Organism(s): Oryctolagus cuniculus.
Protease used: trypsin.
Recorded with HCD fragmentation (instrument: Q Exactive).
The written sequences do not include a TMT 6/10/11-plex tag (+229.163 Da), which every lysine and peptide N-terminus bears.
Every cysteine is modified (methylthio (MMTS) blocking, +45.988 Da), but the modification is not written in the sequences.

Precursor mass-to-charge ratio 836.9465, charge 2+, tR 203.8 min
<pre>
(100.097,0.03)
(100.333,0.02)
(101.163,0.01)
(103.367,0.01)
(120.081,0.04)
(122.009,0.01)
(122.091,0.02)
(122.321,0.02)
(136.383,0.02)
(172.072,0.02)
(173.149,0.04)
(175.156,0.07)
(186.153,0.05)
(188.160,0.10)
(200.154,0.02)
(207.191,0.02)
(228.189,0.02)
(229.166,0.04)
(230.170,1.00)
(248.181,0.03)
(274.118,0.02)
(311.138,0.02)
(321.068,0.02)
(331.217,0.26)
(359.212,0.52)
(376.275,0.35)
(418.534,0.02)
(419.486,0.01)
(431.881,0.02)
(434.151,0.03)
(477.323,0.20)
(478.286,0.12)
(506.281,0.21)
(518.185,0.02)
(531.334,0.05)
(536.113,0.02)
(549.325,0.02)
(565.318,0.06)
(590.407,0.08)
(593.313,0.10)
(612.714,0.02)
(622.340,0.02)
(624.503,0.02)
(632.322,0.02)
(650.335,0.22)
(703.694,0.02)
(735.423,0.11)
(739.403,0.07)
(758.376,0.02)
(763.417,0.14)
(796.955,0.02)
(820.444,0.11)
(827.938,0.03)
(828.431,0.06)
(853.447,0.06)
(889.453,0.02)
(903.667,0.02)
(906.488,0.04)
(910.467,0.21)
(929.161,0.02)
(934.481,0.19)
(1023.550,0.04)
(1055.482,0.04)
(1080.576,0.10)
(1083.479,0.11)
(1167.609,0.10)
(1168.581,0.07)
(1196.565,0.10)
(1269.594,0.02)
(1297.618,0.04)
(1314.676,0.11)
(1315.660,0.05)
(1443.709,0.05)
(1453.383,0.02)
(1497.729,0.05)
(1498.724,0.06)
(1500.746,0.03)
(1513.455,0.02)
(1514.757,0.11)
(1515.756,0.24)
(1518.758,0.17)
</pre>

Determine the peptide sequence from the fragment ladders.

The neutral mass is 1671.878 Da for the 2+ precursor at m/z 836.9465.

The y ions, taken from the C-terminus, build up from water plus a proton (19.018):
y1 376.275: +357.257 = K(+229.16)
y2 477.323: +101.048 = T
y3 590.407: +113.084 = L/I
y4 739.403: +148.996 = C(+45.99)
y5 853.447: +114.044 = N
y6 910.467: +57.020 = G
y7 1023.550: +113.083 = L/I
y8 1080.576: +57.026 = G
y9 1167.609: +87.033 = S
y10 1314.676: +147.067 = F
From the last y ion up to MH+: 358.21 = E with the terminal +229.16

b series, N-terminal residue first, counted from a proton (1.007):
b1 359.212: +358.205 = E with the terminal +229.16
b2 506.281: +147.069 = F
b3 593.313: +87.032 = S
b4 650.335: +57.022 = G
b5 763.417: +113.082 = L/I
b6 820.444: +57.027 = G
b7 934.481: +114.037 = N
b8 1083.479: +148.998 = C(+45.99)
b9 1196.565: +113.086 = L/I
b10 1297.618: +101.053 = T
Gap between the last b ion and the whole peptide (MH+, less water): 357.26 = K(+229.16)

The spectrum matches EFSGLGNCLTK, whose calculated mass is 1671.873 Da. Caveat: nothing in these steps tells L from I.

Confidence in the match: 99%
Marked peaks: Imm-F = 120.081 | internal GN = 172.072 | intact tag = 230.170 | internal GNC = 321.068 | a1 = 331.217 | b1 = 359.212 | y1 = 376.275 | internal LGNC = 434.151 | y2 = 477.323 | a2 = 478.286 | b2 = 506.281 | a3 = 565.318 | y3 = 590.407 | b3 = 593.313 | a4 = 622.340 | b4-H2O = 632.322 | b4 = 650.335 | a5 = 735.423 | y4 = 739.403 | b5 = 763.417 | b6 = 820.444 | precursor-H2O 2+ = 827.938 | precursor-NH3 2+ = 828.431 | y5 = 853.447 | a7 = 906.488 | y6 = 910.467 | b7 = 934.481 | y7 = 1023.550 | a8 = 1055.482 | y8 = 1080.576 | b8 = 1083.479 | y9 = 1167.609 | b9 = 1196.565 | b10 = 1297.618 | y10 = 1314.676